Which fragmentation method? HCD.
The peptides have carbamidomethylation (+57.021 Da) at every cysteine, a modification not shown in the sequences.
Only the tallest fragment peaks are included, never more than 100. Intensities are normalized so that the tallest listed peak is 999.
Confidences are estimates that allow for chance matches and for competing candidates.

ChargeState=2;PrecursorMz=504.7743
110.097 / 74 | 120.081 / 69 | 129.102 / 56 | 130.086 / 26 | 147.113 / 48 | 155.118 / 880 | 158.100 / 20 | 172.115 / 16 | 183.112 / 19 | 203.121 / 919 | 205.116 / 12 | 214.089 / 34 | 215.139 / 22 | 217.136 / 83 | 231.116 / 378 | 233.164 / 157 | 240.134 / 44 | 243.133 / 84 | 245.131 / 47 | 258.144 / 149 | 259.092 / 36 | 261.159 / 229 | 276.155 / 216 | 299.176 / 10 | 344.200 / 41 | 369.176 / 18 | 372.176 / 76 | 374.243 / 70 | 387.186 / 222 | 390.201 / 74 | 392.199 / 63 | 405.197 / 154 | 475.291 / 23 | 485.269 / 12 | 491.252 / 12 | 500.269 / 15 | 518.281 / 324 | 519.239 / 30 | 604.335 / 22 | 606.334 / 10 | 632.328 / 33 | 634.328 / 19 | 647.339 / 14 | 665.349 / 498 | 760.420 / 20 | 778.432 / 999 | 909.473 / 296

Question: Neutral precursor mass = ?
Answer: The expression (m/z − 1.00728) × 2 evaluates to 1007.534 Da.

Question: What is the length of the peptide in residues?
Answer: 8 amino acid residues.

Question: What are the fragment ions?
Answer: 120.081 -> immonium F, 129.102 -> y1-H2O, 130.086 -> y1-NH3, 147.113 -> y1, 203.121 -> a2, 215.139 -> int(LE-CO), 217.136 -> int(ML-CO), 231.116 -> b2, 233.164 -> int(LF-CO), 243.133 -> int(LE), 245.131 -> int(ML), 258.144 -> y2-H2O, 259.092 -> int(EE), 261.159 -> int(LF), 276.155 -> y2, 344.200 -> b3, 372.176 -> int(LEE), 374.243 -> int(LFL), 387.186 -> y3-H2O, 390.201 -> int(FLE), 392.199 -> int(MLF), 405.197 -> y3, 500.269 -> y4-H2O, 518.281 -> y4, 647.339 -> y5-H2O, 665.349 -> y5, 760.420 -> y6-H2O, 778.432 -> y6, 909.473 -> y7

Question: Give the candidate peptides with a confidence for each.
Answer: VMLFLEEK
Confidence in the match: 99%

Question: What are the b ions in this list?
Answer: b2 and b3.

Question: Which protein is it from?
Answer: Tripartite motif-containing protein 16-like protein (TRIM16L, Q309B1), residues 17 to 24; the same sequence is also encoded elsewhere (other genes: 1).

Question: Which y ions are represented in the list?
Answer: y1, y2, y3, y4, y5, y6 and y7.